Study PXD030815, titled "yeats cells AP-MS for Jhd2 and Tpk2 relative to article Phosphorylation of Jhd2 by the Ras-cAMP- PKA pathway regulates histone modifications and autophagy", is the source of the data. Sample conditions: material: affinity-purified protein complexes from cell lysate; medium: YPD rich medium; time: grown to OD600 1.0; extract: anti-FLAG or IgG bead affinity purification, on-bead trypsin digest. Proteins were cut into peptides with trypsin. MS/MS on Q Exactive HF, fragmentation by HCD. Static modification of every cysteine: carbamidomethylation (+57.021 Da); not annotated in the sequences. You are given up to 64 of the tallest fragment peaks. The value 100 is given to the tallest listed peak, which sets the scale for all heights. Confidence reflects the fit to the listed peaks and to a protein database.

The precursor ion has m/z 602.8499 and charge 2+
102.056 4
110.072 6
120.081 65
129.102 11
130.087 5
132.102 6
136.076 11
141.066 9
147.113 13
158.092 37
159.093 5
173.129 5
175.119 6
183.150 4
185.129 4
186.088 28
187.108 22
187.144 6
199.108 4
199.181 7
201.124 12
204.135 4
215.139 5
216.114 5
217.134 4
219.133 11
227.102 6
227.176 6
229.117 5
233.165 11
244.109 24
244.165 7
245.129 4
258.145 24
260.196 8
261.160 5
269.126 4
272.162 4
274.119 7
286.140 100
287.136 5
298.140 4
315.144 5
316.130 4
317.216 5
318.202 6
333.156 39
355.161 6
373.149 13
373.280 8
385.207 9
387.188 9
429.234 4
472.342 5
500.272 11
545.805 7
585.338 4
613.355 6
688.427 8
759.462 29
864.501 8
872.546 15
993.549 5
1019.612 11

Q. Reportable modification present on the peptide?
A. Negative.

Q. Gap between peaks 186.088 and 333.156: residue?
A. It works out to 147.068, which fits phenylalanine (F) (residue mass 147.068).

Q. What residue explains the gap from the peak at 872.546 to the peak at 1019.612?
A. Between the peaks lies a gap of 147.066, matching phenylalanine (F), for which the residue mass is 147.068.

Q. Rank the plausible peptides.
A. NAFIASEVLIK
Match probability: 99%

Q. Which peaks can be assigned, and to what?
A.
y1: 147.113
y2: 260.196
y3: 373.280
y6: 688.427
y7: 759.462
y8: 872.546
y9: 1019.612
b2: 186.088
b3: 333.156
y1-18: 129.102
y1-17: 130.087
b3-18: 315.144
b3-17: 316.130
a2: 158.092
IAS internal: 272.162
ASEV internal: 387.188
SEVL internal: 429.234
imm(E): 102.056
imm(F): 120.081